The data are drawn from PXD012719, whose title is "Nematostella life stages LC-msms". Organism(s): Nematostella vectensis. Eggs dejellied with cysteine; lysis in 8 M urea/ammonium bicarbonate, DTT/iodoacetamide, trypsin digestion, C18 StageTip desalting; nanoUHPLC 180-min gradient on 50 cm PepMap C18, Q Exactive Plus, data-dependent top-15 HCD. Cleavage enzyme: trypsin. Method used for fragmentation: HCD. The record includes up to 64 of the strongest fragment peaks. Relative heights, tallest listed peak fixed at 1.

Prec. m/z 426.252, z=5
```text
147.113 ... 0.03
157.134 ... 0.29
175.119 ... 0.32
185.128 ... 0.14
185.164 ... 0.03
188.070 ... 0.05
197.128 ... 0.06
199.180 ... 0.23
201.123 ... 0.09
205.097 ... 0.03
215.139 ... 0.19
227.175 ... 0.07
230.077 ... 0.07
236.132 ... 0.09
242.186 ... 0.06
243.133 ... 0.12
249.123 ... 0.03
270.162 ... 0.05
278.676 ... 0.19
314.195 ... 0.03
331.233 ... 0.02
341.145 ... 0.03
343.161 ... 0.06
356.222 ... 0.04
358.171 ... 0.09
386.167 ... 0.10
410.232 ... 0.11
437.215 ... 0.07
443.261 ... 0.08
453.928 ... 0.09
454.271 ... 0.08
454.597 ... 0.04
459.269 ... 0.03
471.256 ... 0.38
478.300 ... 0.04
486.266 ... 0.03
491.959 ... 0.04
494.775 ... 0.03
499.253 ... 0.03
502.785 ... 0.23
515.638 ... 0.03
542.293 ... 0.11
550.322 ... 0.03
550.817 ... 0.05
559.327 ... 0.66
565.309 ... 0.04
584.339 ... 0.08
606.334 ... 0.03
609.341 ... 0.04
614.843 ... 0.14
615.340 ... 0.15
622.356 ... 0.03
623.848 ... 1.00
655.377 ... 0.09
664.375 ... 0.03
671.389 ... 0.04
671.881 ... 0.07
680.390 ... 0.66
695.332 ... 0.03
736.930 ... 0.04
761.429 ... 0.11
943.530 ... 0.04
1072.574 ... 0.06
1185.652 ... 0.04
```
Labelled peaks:
* 175.119 = y1 +R
* 437.215 = y3 +FD
* 565.309 = y4 +K
* 664.375 = y5 +V
* 761.429 = y6 +P
* 459.269 = y7++ +R
* 502.785 = y8++ +S
* 559.327 = y9++ +L
* 623.848 = y10++ +E
* 680.390 = y11++ +L
* 453.928 = y11+++
* 736.930 = y12++ +L
* 943.530 = y16++
* 242.186 = b2 +IK
* 471.256 = b4 +ND
* 236.132 = b4++
* 584.339 = b5 +I
* 655.377 = b6 +A
* 550.322 = y9-H2O++
* 550.817 = y9-NH3++
* 614.843 = y10-H2O++
* 615.340 = y10-NH3++
* 671.389 = y11-H2O++
* 671.881 = y11-NH3++
* 443.261 = a4
* 157.134 = internal-IA-CO
* 185.128 = internal-IA
* 197.128 = internal-PV
* 199.180 = internal-LL-CO
* 201.123 = internal-LS
* 215.139 = internal-LE-CO
* 227.175 = internal-LL
* 230.077 = internal-ND
* 243.133 = internal-LE
* 343.161 = internal-NDI
* 358.171 = internal-KND
* 486.266 = internal-ELSR
Putative peptide: IKNDIALLELSRPVKFDR, 99%
Molecular formula: C96H163N27O27; Monoisotopic mass: 2126.2212 Da; Backbone bonds with an ion: 14 of 17; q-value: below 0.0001; Protein's organism: Nematostella vectensis; Measured neutral mass: 2126.224 Da